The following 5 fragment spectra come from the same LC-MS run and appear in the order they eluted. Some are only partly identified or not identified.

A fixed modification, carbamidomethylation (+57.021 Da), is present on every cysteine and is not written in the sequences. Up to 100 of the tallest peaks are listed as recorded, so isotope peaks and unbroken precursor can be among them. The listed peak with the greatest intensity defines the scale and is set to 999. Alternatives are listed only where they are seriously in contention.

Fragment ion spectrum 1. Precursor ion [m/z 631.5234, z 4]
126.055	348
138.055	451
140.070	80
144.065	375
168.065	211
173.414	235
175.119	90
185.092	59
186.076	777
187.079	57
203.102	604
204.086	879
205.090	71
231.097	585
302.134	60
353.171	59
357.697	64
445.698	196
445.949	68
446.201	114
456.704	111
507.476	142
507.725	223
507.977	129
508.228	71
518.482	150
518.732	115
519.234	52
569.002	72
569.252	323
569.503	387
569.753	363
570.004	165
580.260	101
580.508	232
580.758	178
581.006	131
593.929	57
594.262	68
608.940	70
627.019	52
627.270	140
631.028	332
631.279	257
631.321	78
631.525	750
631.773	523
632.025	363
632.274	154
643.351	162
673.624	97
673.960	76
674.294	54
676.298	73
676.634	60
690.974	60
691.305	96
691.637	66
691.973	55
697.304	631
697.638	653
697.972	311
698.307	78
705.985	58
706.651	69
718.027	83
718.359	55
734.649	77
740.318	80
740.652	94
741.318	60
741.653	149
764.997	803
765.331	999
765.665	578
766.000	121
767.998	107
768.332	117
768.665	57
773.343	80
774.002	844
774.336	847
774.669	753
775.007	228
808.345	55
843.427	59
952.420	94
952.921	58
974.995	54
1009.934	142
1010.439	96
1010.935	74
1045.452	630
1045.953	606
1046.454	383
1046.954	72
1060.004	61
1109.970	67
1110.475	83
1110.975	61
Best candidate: TEADEDRGQGDSSEEAPKQDR with O-linked sugar of composition HexNAc1 (+203.079 Da) (unlocalised)
Est. probability: 0.90
Lower-ranked matches: none close
Identified fragments: 175.119 [y_1], 643.351 [y_5], 357.697 [y_6^2], 843.427 [y_7], 952.420 [y_17^2], 1009.934 [y_18^2], 673.624 [y_18^3], 1045.452 [y_19^2], 697.304 [y_19^3], 1109.970 [y_20^2], 740.318 [y_20^3], 231.097 [b_2], 302.134 [b_3], 203.102 [a_2], 138.055 [ox HexNAc fragment], 144.065 [ox HexNAc fragment], 168.065 [ox HexNAc-2H2O], 186.076 [ox HexNAc-H2O], 204.086 [ox HexNAc], 580.758 [Y0^4], 774.002 [Y0^3], 631.525 [precursor^4], 187.079 [ox HexNAc-H2O 13C], 205.090 [ox HexNAc 13C], 581.006 [Y0^4 13C], 631.773 [precursor^4 13C], 632.025 [precursor^4 13C2], 632.274 [precursor^4 13C3], 673.960 [y_18^3 13C], 674.294 [y_18^3 13C2], 697.638 [y_19^3 13C], 697.972 [y_19^3 13C2], 698.307 [y_19^3 13C3], 740.652 [y_20^3 13C], 774.336 [Y0^3 13C], 774.669 [Y0^3 13C2], 775.007 [Y0^3 13C3], 952.921 [y_17^2 13C], 1010.439 [y_18^2 13C], 1010.935 [y_18^2 13C2], 1045.953 [y_19^2 13C], 1046.454 [y_19^2 13C2], 1046.954 [y_19^2 13C3], 1110.475 [y_20^2 13C], 1110.975 [y_20^2 13C2]

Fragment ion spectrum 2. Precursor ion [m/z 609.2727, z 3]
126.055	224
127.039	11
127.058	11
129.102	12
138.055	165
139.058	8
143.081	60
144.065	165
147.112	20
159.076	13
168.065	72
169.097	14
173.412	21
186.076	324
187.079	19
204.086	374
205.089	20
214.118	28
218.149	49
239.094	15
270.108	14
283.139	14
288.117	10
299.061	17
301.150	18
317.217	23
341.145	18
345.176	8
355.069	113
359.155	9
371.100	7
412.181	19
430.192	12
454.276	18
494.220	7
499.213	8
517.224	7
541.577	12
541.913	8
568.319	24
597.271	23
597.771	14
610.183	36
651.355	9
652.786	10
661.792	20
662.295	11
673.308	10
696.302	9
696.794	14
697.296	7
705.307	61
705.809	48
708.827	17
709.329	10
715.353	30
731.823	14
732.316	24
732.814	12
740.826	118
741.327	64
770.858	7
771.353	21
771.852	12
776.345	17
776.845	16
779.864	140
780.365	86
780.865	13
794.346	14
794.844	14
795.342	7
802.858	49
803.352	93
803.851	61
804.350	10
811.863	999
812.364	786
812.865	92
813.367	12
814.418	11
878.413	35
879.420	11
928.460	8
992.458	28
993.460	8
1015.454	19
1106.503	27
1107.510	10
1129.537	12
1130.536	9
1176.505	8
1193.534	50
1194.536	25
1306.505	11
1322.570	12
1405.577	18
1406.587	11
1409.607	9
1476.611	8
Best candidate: AAASESNNYM[+15.9949]NHVAK, carrying O-linked sugar of composition HexNAc1 (+203.079 Da) at an undetermined site
Est. probability: 0.90
Lower-ranked matches: none close
Identified fragments: 147.112 [y_1], 218.149 [y_2], 317.217 [y_3], 454.276 [y_4], 568.319 [y_5], 715.353 [y_6], 878.413 [y_7], 992.458 [y_8], 1106.503 [y_9], 1193.534 [y_10], 597.271 [y_10^2], 1322.570 [y_11], 661.792 [y_11^2], 705.307 [y_12^2], 740.826 [y_13^2], 494.220 [y_13^3], 776.345 [y_14^2], 143.081 [b_2], 214.118 [b_3], 301.150 [b_4], 430.192 [b_5], 1306.505 [b_12], 1405.577 [b_13], 129.102 [y_1-H2O], 651.355 [y_6-CH4SO], 814.418 [y_7-CH4SO], 928.460 [y_8-CH4SO], 1129.537 [y_10-CH4SO], 652.786 [y_11-H2O^2], 673.308 [y_12-CH4SO^2], 696.794 [y_12-NH3^2], 708.827 [y_13-CH4SO^2], 731.823 [y_13-H2O^2], 732.316 [y_13-NH3^2], 283.139 [b_4-H2O], 412.181 [b_5-H2O], 138.055 [ox HexNAc fragment], 144.065 [ox HexNAc fragment], 168.065 [ox HexNAc-2H2O], 186.076 [ox HexNAc-H2O], 204.086 [ox HexNAc], 541.577 [Y0^3], 811.863 [Y0^2], 159.076 [internal AS], 270.108 [internal ASE-H2O], 288.117 [internal ASE], 359.155 [internal AASE], 139.058 [ox HexNAc fragment 13C], 187.079 [ox HexNAc-H2O 13C], 205.089 [ox HexNAc 13C], 541.913 [Y0^3 13C], 597.771 [y_10^2 13C], 662.295 [y_11^2 13C], 697.296 [y_12-NH3^2 13C], 705.809 [y_12^2 13C], 709.329 [y_13-CH4SO^2 13C], 732.814 [y_13-NH3^2 13C], 741.327 [y_13^2 13C], 776.845 [y_14^2 13C], 812.364 [Y0^2 13C], 812.865 [Y0^2 13C2], 813.367 [Y0^2 13C3], 879.420 [y_7 13C], 993.460 [y_8 13C], 1107.510 [y_9 13C], 1130.536 [y_10-CH4SO 13C], 1194.536 [y_10 13C], 1406.587 [b_13 13C]

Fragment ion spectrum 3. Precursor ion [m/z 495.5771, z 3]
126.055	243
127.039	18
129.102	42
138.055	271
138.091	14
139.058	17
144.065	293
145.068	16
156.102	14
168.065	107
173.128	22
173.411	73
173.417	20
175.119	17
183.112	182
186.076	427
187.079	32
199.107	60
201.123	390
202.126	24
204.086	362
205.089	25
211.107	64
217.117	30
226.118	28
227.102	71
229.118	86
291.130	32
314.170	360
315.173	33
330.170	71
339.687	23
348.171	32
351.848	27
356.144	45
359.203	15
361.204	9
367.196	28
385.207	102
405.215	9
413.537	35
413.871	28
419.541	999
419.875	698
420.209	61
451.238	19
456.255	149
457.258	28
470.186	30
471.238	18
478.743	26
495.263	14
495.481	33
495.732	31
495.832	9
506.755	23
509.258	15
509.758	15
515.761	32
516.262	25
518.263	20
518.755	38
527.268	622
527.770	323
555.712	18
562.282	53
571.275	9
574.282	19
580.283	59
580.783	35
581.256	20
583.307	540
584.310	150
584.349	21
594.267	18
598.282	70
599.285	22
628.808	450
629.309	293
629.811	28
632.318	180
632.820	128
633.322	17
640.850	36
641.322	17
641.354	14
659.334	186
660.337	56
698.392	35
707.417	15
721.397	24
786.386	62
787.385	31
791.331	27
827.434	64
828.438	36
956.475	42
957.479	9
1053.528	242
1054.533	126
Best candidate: EVPEENKPPS[+203.0794]R
Est. probability: 0.90
Lower-ranked matches: none close
Identified fragments: 175.119 [y_1], 359.203 [y_3], 456.255 [y_4], 584.349 [y_5], 698.392 [y_6], 827.434 [y_7], 956.475 [y_8], 478.743 [y_8^2], 1053.528 [y_9], 527.268 [y_9^2], 351.848 [y_9^3], 229.118 [b_2], 518.263 [y_9-H2O^2], 518.755 [y_9-NH3^2], 211.107 [b_2-H2O], 201.123 [a_2], 138.055 [ox HexNAc fragment], 144.065 [ox HexNAc fragment], 168.065 [ox HexNAc-2H2O], 186.076 [ox HexNAc-H2O], 204.086 [ox HexNAc], 641.322 [Y0^2], 199.107 [internal PE-CO], 227.102 [internal PE], 356.144 [internal PEE], 470.186 [internal PEEN], 598.282 [internal PEENK], 139.058 [ox HexNAc fragment 13C], 145.068 [ox HexNAc fragment 13C], 187.079 [ox HexNAc-H2O 13C], 202.126 [a_2 13C], 205.089 [ox HexNAc 13C], 457.258 [y_4 13C], 527.770 [y_9^2 13C], 599.285 [internal PEENK 13C], 828.438 [y_7 13C], 957.479 [y_8 13C], 1054.533 [y_9 13C]

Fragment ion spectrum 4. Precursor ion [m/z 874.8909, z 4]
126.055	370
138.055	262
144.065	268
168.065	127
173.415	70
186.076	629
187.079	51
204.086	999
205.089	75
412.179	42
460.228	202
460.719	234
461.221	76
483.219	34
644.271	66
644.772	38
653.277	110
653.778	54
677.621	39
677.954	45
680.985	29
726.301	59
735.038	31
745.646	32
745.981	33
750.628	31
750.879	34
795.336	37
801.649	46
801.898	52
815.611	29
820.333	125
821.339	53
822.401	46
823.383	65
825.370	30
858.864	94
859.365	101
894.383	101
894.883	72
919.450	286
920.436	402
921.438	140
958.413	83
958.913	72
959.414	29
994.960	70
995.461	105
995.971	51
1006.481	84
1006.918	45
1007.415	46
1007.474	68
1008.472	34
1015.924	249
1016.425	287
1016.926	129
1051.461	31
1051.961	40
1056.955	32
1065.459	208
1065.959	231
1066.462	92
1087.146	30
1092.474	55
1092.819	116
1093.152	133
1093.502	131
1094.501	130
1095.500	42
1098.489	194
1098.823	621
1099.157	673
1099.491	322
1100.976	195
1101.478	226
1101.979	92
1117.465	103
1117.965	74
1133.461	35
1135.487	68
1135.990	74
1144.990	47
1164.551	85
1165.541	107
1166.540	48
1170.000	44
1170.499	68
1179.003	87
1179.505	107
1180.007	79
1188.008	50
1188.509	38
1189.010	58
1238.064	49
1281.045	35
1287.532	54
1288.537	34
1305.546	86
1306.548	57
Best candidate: EFHHGPDPTDTAPGEQAQDVASSPPESSFQK plus O-linked sugar of composition HexNAc1 (+203.079 Da), site not determined
Est. probability: 0.90
Lower-ranked matches: none close
Identified fragments: 822.401 [y_7], 919.450 [y_8], 460.228 [y_8^2], 1006.481 [y_9], 1164.551 [y_11], 994.960 [y_19^2], 820.333 [b_7], 1133.461 [b_10], 1305.546 [b_12], 653.277 [b_12^2], 858.864 [b_16^2], 894.383 [b_17^2], 958.413 [b_18^2], 1015.924 [b_19^2], 677.621 [b_19^3], 1065.459 [b_20^2], 1100.976 [b_21^2], 1188.008 [b_23^2], 1287.532 [b_12-H2O], 644.271 [b_12-H2O^2], 1006.918 [b_19-H2O^2], 1135.487 [b_22-H2O^2], 1179.003 [b_23-H2O^2], 138.055 [ox HexNAc fragment], 144.065 [ox HexNAc fragment], 168.065 [ox HexNAc-2H2O], 186.076 [ox HexNAc-H2O], 204.086 [ox HexNAc], 1098.489 [Y0^3], 412.179 [internal PGEQ], 483.219 [internal PGEQA], 187.079 [ox HexNAc-H2O 13C], 205.089 [ox HexNAc 13C], 644.772 [b_12-H2O^2 13C], 653.778 [b_12^2 13C], 677.954 [b_19^3 13C], 821.339 [b_7 13C], 859.365 [b_16^2 13C], 894.883 [b_17^2 13C], 958.913 [b_18^2 13C], 959.414 [b_18^2 13C2], 995.461 [y_19^2 13C], 995.971 [y_19^2 13C2], 1007.415 [b_19-H2O^2 13C], 1016.425 [b_19^2 13C], 1016.926 [b_19^2 13C2], 1065.959 [b_20^2 13C], 1066.462 [b_20^2 13C2], 1098.823 [Y0^3 13C], 1099.157 [Y0^3 13C2], 1099.491 [Y0^3 13C3], 1101.478 [b_21^2 13C], 1101.979 [b_21^2 13C2], 1135.990 [b_22-H2O^2 13C], 1179.505 [b_23-H2O^2 13C], 1180.007 [b_23-H2O^2 13C2], 1188.509 [b_23^2 13C], 1189.010 [b_23^2 13C2], 1288.537 [b_12-H2O 13C], 1306.548 [b_12 13C]

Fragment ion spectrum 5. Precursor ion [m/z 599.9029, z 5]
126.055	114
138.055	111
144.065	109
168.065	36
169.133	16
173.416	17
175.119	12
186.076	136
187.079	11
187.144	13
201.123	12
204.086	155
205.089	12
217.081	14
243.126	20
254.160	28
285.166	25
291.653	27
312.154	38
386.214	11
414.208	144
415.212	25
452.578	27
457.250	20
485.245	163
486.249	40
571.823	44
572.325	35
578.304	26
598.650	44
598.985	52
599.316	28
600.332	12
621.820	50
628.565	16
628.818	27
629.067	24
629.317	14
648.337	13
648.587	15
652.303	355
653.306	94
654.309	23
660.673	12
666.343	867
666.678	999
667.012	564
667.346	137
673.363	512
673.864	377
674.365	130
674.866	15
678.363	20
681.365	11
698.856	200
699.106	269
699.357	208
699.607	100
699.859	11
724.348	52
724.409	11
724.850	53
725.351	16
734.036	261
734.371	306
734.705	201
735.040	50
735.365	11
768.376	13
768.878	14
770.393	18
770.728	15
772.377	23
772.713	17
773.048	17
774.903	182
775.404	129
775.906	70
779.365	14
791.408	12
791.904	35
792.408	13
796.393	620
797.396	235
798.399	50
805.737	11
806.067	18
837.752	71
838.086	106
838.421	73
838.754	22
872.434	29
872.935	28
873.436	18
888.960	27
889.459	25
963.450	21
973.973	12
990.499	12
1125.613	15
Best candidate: not identified

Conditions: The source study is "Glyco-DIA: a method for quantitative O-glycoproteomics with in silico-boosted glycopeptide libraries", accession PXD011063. Derived from Homo sapiens. Experimental condition: material: cells; extract: tryptic digest, VVA lectin enrichment (Tn glycopeptides). The protein sample was treated with trypsin for digestion. Recorded with HCD fragmentation (instrument: Orbitrap Fusion).